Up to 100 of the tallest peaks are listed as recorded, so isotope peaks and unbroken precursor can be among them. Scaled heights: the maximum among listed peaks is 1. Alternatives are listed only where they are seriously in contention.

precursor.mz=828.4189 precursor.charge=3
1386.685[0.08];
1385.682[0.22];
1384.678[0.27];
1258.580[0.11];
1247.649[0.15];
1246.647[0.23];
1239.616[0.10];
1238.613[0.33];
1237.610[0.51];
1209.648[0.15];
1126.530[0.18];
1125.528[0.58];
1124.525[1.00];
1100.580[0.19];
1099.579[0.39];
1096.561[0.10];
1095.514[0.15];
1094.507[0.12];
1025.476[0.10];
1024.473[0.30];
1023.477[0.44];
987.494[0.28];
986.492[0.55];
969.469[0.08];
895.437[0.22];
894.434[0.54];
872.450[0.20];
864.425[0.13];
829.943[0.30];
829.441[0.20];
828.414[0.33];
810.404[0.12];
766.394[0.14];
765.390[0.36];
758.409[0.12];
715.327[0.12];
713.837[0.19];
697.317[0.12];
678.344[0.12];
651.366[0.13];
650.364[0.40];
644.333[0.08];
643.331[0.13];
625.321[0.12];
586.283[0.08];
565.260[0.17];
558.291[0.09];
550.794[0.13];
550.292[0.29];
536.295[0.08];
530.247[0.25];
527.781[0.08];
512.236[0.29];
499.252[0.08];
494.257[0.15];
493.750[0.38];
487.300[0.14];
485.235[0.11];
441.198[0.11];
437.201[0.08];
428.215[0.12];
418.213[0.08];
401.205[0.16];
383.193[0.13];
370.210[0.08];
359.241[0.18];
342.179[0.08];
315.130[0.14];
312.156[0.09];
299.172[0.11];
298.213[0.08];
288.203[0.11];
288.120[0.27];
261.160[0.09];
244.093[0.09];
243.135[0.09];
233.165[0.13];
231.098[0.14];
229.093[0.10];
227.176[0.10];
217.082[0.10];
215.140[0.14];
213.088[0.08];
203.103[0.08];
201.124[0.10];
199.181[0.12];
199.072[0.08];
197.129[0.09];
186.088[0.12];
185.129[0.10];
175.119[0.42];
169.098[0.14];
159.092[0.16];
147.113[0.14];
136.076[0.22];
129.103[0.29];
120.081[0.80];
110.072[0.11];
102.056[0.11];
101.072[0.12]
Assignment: KSVNESLNNLFITEEDYQALR, 99%
Precursor error: +0.4 ppm
Explained intensity: 67%
Bonds covered: 15 of 20
Species: Homo sapiens
Order not fixed by the main ion series: K1-E5, S6-L7
Annotation: 1124.53 -> y9, 120.08 -> imm F, 1125.53 -> y9 M+1, 986.49 -> b9, 894.43 -> y7, 1237.61 -> y10, 1023.48 -> y8, 175.12 -> y1, 650.36 -> y5, 1099.58 -> b10, 493.75 -> b9 2+, 765.39 -> y6, 1238.61 -> y10 M+1, 1024.47 -> y8 M+1, 550.29 -> b10 2+, 987.49 -> b9 M+1, 1384.68 -> y11, 1246.65 -> b11, 895.44 -> y7 M+1, 1385.68 -> y11 M+1, 136.08 -> imm Y, 872.45 -> b8, 1100.58 -> b10 M+1, 1126.53 -> y9 M+2, 359.24 -> y3, 1247.65 -> b11 M+1, 487.30 -> y4, 215.14 -> internal-IT, 766.39 -> y6 M+1, 231.10 -> internal-TE, 651.37 -> y5 M+1, 550.79 -> b10 2+ M+1, 233.17 -> internal-LF-CO, 101.07 -> imm Q, 758.41 -> b7, 428.22 -> b8-NH3 2+, 485.24 -> b9-NH3 2+, 288.20 -> y2, 102.06 -> imm E, 201.12 -> internal-SL, 217.08 -> internal-ES, 1025.48 -> y8 M+2, 185.13 -> internal-AL, 1239.62 -> y10 M+2, 229.09 -> internal-NN, 261.16 -> internal-LF, 244.09 -> internal-NE, 197.13 -> internal-IT-H2O, 558.29 -> b5, 203.10 -> internal-TE-CO, 969.47 -> b9-NH3, 1386.69 -> y11 M+2, 342.18 -> internal-LNN, 199.07 -> internal-ES-H2O, 213.09 -> internal-TE-H2O

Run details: This one is from Homo sapiens. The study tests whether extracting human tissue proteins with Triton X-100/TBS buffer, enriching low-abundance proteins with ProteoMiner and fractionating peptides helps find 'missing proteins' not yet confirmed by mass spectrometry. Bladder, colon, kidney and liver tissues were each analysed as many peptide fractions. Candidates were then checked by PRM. Recorded for this sample: material: bladder tissue; method: LC-MS/MS, Q Exactive HF. Frag. method: HCD.